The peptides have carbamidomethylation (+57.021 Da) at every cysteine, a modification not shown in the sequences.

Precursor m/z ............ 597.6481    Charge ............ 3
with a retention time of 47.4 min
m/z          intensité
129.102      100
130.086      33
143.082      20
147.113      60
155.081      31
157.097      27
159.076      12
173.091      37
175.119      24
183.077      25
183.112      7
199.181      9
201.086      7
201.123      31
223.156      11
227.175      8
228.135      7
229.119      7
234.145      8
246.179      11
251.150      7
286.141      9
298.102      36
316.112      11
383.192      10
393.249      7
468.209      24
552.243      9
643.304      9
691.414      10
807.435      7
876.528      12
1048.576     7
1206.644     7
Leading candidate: EADLGVASGN(+0.98)GKGQIFVK (95%)
Modified residues: deamidation on N10; Chemical formula: C78H127N21O27; Theoretical neutral mass: 1789.9210 Da; Mass error: +0.8 ppm; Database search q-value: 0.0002; Protein match: Flavodoxin-dependent (E)-4-hydroxy-3-methylbut-2-enyl-diphosphate synthase (ispG, A0ACD4B218); Protein positions: 325-342; Neutral mass: 1789.922 Da; Residues the ladder does not order: E1-A2, L4-V6, A7-S8, G9-N10, G11-K12, G13-Q14
Fragment ions: 129.10 [y1-H2O]; 130.09 [y1-NH3]; 147.11 [y1]; 157.10 [int GV]; 159.08 [int AS]; 173.09 [a2]; 183.08 [b2-H2O]; 201.09 [b2]; 201.12 [int DL-CO]; 228.14 [int GVA]; 229.12 [int DL]; 246.18 [y2]; 286.14 [int DLG]; 298.10 [b3-H2O]; 316.11 [b3]; 393.25 [y3]; 468.21 [b5-H2O]; 643.30 [b14^2]; 691.41 [y6]; 876.53 [y8]; 1048.58 [y10]; 1206.64 [y12]

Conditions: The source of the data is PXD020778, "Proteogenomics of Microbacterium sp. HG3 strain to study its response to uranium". organism=Microbacterium sp. Conditions of this sample: strain: HG3. The digest was prepared with trypsin. Instrument of acquisition: Q Exactive HF.